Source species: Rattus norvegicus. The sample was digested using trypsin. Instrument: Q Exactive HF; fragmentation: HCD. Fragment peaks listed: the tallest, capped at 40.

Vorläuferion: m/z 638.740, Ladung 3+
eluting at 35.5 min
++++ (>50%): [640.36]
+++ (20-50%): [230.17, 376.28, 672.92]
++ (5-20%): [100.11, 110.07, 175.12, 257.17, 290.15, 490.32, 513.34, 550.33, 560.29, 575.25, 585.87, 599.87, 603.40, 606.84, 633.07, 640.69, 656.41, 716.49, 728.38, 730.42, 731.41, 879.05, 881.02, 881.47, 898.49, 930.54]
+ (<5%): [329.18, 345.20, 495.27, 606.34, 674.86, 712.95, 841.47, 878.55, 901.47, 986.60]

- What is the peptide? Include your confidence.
  [+229.1629]-DVK[+229.1629]PSNVLINK[+229.1629]
Posterior probability: 99%

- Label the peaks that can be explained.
  230.17  tag ion
376.28  y1
490.32  y2
603.40  y3
599.87  b7++
656.41  b8++
550.33  b6++
716.49  y4
712.95  b9++
345.20  b1

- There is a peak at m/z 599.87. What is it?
  m/z 599.87 = b7++; the first 7 residues (DVKPSNV), charge 2+.

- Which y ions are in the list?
  y1, y2, y3 and y4.

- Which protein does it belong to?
  mitogen-activated protein kinase kinase (Map2k3, F7EXM7), residues 277 to 287.

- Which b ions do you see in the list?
  b1, b6, b7, b8 and b9.